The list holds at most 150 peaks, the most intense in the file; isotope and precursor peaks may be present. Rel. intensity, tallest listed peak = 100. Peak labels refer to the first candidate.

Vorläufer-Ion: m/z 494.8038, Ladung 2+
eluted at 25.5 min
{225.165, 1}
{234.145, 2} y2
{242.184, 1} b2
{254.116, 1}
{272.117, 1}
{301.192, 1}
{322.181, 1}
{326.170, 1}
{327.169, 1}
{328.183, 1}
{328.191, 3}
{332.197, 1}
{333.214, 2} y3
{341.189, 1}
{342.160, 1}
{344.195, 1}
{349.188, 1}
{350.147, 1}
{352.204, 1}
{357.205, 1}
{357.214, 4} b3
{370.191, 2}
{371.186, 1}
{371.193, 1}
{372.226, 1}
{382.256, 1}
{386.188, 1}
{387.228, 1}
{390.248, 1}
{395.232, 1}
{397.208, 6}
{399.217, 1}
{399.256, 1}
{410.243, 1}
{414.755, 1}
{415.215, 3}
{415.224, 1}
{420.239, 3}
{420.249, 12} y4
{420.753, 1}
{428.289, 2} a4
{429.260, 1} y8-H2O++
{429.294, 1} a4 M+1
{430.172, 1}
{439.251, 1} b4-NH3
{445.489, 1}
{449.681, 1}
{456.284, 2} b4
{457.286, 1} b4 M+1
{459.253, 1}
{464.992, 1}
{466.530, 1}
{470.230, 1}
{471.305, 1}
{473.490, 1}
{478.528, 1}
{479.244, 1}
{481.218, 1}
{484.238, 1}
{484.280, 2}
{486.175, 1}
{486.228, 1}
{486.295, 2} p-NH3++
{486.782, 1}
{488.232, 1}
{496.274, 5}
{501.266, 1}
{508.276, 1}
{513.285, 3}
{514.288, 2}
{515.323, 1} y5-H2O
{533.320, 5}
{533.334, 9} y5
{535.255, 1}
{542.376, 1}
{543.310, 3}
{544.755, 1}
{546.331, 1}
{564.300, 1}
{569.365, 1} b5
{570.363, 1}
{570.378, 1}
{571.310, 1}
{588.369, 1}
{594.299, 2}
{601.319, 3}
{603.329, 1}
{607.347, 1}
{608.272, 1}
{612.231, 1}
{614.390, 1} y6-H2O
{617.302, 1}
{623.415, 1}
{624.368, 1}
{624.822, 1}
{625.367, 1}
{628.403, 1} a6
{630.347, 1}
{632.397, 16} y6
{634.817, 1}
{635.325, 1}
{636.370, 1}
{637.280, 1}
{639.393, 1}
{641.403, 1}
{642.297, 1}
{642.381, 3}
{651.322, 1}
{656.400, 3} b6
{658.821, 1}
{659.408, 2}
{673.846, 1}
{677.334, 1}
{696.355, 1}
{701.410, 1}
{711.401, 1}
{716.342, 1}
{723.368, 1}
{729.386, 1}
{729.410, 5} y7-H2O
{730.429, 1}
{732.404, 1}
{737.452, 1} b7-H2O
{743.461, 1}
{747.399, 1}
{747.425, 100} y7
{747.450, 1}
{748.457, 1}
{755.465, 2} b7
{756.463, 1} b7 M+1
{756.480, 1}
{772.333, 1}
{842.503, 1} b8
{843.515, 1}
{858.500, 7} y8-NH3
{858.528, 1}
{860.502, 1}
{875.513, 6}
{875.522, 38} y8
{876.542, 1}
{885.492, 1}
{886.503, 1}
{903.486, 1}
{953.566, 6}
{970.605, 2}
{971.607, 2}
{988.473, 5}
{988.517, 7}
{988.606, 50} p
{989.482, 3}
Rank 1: LKDVISVSK (0.99)
Calculated mass: 987.5964 Da
Bonds covered: 8 of 8
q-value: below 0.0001
Precursor neutral mass: 987.593 Da
Residues the ladder does not order: none

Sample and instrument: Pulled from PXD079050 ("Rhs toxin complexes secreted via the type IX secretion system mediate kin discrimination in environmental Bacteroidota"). Source organism: Chryseobacterium nematophagum. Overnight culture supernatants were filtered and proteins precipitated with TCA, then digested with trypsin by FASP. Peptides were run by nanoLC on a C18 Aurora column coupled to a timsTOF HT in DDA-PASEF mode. Conditions of this sample: material: culture supernatant (secreted proteins); time: overnight culture; extract: TCA precipitation. Digestion enzyme: trypsin. Instrument for these spectra: timsTOF HT.